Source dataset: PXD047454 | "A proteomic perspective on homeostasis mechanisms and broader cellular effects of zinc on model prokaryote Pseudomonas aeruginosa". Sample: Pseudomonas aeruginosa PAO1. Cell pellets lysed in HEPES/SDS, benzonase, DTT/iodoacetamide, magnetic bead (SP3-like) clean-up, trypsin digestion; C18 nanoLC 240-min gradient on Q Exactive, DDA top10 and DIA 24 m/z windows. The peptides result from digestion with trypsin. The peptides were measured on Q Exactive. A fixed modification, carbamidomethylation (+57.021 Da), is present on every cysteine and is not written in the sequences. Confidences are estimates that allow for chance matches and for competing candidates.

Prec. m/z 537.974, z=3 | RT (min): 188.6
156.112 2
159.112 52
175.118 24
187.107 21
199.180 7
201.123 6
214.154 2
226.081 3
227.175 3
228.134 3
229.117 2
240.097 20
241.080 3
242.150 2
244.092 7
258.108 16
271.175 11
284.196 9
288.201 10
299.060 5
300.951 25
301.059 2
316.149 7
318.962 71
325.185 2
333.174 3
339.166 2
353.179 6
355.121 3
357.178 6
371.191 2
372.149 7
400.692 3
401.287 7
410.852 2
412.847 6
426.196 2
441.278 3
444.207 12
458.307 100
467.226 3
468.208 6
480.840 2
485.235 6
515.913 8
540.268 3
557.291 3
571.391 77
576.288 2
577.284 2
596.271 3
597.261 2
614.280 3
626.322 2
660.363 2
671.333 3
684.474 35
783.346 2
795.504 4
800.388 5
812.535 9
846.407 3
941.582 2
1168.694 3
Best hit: SVEQLNEQLLGLLR
Certainty: confident, 99%
Also possible: none
Modified residues: none; Calculated monoisotopic mass: 1610.8992 Da; Intensity explained: 74%; Protein: Large ribosomal subunit protein uL29 (rpmC, Q9HWE3); Location: 10-23
Peak annotations:
156.112 2 ?
159.112 52 a2
175.118 24 y1
187.107 21 b2
199.180 7 LL-28 internal
201.123 6 VE-28 internal
214.154 2 QL-28 internal
226.081 3 NE-18 internal
227.175 3 LL internal
228.134 3 LN internal
229.117 2 VE internal
240.097 20 EQ-18 internal
241.080 3 ?
242.150 2 QL internal
244.092 7 NE internal
258.108 16 EQ internal
271.175 11 y2-17
284.196 9 LLG internal
288.201 10 y2
299.060 5 ?
300.951 25 ?
301.059 2 ?
316.149 7 b3
318.962 71 ?
325.185 2 ?
333.174 3 ?
339.166 2 VEQ-18 internal
353.179 6 EQL-18 internal
355.121 3 ?
357.178 6 VEQ internal
371.191 2 EQL internal
372.149 7 NEQ internal
400.692 3 ?
401.287 7 y3
410.852 2 ?
412.847 6 ?
426.196 2 b4-18
441.278 3 y4-17
444.207 12 b4
458.307 100 y4
467.226 3 ?
468.208 6 ?
480.840 2 ?
485.235 6 EQLN internal
515.913 8 ?
540.268 3 b5-17
557.291 3 b5
571.391 77 y5
576.288 2 ?
577.284 2 ?
596.271 3 ?
597.261 2 ?
614.280 3 ?
626.322 2 ?
660.363 2 ?
671.333 3 b6
684.474 35 y6
783.346 2 b7-17
795.504 4 y7-17
800.388 5 ?
812.535 9 y7
846.407 3 ?
941.582 2 y8
1168.694 3 y10